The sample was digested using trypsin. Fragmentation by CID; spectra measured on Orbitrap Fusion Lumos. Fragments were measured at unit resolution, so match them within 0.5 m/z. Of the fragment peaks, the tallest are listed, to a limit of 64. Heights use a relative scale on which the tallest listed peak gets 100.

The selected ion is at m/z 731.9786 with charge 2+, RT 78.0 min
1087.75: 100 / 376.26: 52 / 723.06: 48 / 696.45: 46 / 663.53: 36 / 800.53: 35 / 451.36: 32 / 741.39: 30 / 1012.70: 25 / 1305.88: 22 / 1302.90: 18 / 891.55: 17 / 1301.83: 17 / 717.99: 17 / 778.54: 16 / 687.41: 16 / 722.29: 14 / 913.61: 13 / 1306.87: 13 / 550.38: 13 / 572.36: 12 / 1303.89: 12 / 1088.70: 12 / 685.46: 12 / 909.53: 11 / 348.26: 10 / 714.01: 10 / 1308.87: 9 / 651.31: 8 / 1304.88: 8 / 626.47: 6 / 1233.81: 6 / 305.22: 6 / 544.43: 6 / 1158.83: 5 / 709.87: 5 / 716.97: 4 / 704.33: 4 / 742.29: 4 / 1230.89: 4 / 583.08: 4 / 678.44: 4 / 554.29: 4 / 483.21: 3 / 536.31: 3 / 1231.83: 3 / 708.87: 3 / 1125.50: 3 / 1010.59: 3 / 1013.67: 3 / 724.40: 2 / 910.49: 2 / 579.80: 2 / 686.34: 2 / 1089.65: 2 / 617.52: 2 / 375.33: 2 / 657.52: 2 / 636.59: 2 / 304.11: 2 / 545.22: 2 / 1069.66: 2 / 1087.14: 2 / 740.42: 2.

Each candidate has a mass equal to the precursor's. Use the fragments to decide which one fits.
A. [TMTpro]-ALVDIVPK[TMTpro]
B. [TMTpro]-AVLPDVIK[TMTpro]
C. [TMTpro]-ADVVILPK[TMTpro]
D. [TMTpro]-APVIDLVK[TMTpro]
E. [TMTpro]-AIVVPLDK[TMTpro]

D, [TMTpro]-APVIDLVK[TMTpro]. b and y ions matched in the spectrum: 5 for A, 9 for B, 5 for C, 13 for D and 6 for E.

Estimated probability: 99%
Fragment ions:
a1: 348.26
b1: 376.26
y1: 451.36
y2: 550.38
b3-H2O: 554.29
b3: 572.36
a4: 657.52
y3: 663.53
b4: 685.46
b4 iso1: 686.34
parent-H2O²⁺: 723.06
y4: 778.54
b5: 800.53
y5: 891.55
b6: 913.61
b7: 1012.70
b7 iso1: 1013.67
y7-H2O: 1069.66
y7: 1087.75
y7 iso1: 1088.70